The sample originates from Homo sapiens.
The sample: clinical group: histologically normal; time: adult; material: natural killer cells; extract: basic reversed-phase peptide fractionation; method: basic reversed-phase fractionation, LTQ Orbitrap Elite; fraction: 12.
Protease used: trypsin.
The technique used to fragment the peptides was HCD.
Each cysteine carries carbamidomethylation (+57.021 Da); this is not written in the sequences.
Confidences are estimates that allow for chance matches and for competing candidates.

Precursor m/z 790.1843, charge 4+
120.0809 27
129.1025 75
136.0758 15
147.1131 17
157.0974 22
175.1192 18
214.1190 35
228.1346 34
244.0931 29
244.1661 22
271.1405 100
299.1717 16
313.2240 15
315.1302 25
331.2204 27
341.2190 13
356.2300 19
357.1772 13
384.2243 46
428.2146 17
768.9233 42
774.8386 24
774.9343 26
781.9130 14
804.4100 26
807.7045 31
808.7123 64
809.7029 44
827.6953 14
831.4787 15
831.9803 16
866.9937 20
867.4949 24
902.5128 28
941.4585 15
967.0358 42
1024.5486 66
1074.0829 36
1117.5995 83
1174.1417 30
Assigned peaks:
b3	271.1405
y21 2+	1117.5995
a1	129.1025
y19 2+	1024.5486
b4	384.2243
y18 2+	967.0358
y20 2+	1074.0829
b2	214.1190
internal IN	228.1346
y22 2+	1174.1417
internal NE	244.0931
y17 2+	902.5128
y2	331.2204
y14 2+	774.9343
internal ANE	315.1302
y16 2+ 13C	867.4949
b1	157.0974
y16 2+	866.9937
a4	356.2300
y1	175.1192
internal LANE	428.2146
y15 2+ 13C	831.9803
internal LAN	299.1717
y15 2+	831.4787
internal GGIL	341.2190
internal NEL	357.1772
Suggested sequence: [+43.0058]-IGGILANELSVDEAALHAAVIAINEAIDRR
Conf.: secure, 99%
Chemical formula: C136H229N41O45 | Calculated monoisotopic mass: 3156.6891 Da | Error: +6.0 ppm | Protein: Ras GTPase-activating-like protein IQGAP1 (IQGAP1, P46940) | Residues: 202-231